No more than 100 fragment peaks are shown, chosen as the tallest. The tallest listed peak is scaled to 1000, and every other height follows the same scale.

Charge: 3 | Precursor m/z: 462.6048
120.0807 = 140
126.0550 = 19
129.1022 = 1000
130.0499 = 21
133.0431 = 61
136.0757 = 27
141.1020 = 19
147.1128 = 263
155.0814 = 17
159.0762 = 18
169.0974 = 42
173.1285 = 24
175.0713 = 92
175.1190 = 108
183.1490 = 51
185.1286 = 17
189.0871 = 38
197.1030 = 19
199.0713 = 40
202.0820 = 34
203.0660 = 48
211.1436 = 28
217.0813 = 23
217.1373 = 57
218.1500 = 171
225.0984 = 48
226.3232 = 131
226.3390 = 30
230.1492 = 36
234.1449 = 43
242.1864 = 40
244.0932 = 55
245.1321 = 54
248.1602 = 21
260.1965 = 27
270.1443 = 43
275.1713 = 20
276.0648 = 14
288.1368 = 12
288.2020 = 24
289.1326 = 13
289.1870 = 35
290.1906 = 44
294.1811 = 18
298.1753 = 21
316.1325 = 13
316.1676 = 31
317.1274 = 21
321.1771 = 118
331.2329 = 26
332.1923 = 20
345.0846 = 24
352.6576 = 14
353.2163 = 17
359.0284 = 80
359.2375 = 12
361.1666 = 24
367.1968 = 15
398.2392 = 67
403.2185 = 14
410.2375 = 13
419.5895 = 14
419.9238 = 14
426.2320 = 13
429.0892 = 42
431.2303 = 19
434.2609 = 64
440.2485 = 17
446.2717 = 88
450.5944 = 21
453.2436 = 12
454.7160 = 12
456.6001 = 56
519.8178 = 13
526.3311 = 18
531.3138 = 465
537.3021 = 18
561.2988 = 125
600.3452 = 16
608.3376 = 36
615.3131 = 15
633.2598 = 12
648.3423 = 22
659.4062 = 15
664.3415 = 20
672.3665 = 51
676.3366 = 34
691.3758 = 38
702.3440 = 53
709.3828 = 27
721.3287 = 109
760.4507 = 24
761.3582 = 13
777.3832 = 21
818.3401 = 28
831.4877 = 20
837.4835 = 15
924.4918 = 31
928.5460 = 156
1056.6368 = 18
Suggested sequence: ESLKPATKPLSSK
Confidence: confident
Other contenders: -
PTMs: none | Elemental formula: C61H108N16O20 | Monoisotopic mass: 1384.7926 Da | Error: -0.0 ppm | Cleavages seen: 12 of 12 | Source protein: Microtubule-associated protein 1B (Map1b, P15205) | Organism: Rattus norvegicus | Residues the ladder does not order: none
Fragment ions: 129.10 -> y1-H2O+, 531.31 -> y5+, 147.11 -> y1+, 928.55 -> y9+, 321.18 -> y3+, 398.24 -> int KPAT, 434.26 -> y4+, 456.60 -> prec-H2O+++, 270.14 -> int PAT, 234.14 -> y2+, 199.07 -> b2-H2O+, 189.09 -> a2+, 608.34 -> b6-H2O+, 709.38 -> b7-H2O+, 760.45 -> y7+, 217.08 -> b2+, 298.18 -> int PLS, 831.49 -> y8+, 537.30 -> b5-H2O+, 1056.64 -> y10+, 440.25 -> b4-H2O+, 837.48 -> b8-H2O+, 659.41 -> y6+, 419.92 -> y12+++ isotope, 419.59 -> y12+++, 519.82 -> y10-H2O++
Another precursor seems to contribute: DSC(+57.02)DSALR, 2+, precursor 462.20. Ions: 175.12 -> y1+, 203.07 -> b2+, 288.20 -> y2+, 359.24 -> y3+, 446.27 -> y4+, 561.30 -> y5+, 721.33 -> y6+

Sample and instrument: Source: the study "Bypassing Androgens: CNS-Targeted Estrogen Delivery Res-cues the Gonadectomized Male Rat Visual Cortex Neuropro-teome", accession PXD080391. The sample material stems from Rattus norvegicus. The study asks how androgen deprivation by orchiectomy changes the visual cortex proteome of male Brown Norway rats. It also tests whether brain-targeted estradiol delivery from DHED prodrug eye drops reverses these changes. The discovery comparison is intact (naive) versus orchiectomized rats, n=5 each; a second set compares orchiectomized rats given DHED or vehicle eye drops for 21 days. Experimental condition: strain: Brown Norway; material: visual cortex. The protease here was trypsin. The experiment used Orbitrap Exploris 480 as its mass spectrometer.